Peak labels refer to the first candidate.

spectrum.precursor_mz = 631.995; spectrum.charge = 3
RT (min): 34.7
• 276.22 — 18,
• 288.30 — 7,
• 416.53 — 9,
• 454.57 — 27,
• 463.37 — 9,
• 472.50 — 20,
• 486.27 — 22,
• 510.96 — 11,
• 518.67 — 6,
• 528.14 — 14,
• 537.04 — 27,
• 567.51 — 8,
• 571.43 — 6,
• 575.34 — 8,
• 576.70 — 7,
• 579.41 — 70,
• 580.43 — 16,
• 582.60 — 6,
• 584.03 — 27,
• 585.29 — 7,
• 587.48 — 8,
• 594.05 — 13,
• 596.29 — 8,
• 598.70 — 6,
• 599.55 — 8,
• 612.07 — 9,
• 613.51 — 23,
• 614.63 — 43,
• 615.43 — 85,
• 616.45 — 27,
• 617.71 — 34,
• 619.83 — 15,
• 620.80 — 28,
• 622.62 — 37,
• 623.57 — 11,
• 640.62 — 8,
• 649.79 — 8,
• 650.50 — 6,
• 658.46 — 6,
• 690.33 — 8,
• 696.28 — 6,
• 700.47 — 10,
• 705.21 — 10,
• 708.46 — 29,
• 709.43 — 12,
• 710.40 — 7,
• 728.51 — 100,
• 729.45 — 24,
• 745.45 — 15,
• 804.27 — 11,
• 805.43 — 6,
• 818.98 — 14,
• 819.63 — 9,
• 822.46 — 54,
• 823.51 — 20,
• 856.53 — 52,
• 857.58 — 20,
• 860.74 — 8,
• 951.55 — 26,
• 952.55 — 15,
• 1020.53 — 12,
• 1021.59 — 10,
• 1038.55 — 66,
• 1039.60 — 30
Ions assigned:
m/z 288.30: y2 +LR
m/z 579.41: y4 +YQ
m/z 708.46: y5 +E
m/z 822.46: y6 +N
m/z 951.55: y7 +E
m/z 1038.55: y8 +S
m/z 584.03: y9(2+) +K
m/z 640.62: y10(2+) +L
m/z 705.21: y11(2+) +E
m/z 818.98: y13(2+) +VE
m/z 598.70: y14(3+) +R
m/z 486.27: b4
m/z 615.43: b5 +E
m/z 728.51: b6 +L
m/z 856.53: b7 +K
m/z 472.50: b8(2+) +S
m/z 537.04: b9(2+) +E
m/z 594.05: b10(2+) +N
m/z 658.46: b11(2+) +E
m/z 804.27: b13(2+) +YQ
m/z 860.74: b14(2+) +L
m/z 690.33: y5-H2O
m/z 1020.53: y8-H2O
m/z 463.37: b8-H2O(2+)
m/z 700.47: a6
m/z 580.43: y4 M+1
m/z 616.45: b5 M+1
m/z 709.43: y5 M+1
m/z 729.45: b6 M+1
m/z 823.51: y6 M+1
m/z 857.58: b7 M+1
m/z 952.55: y7 M+1
m/z 1039.60: y8 M+1
Peptide call: TRVEELKSENEYQLR
Confidence: 99%
Modifications: none; Molecular formula: C80H132N24O29; Theoretical neutral mass: 1892.9592 Da; Bonds covered: 12 of 14

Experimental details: The sample was obtained from Magallana gigas. Recorded for this sample: material: gill mitochondria. Protease used: trypsin. Spectra were acquired by CID fragmentation. Fragments were measured at unit resolution, so match them within 0.5 m/z.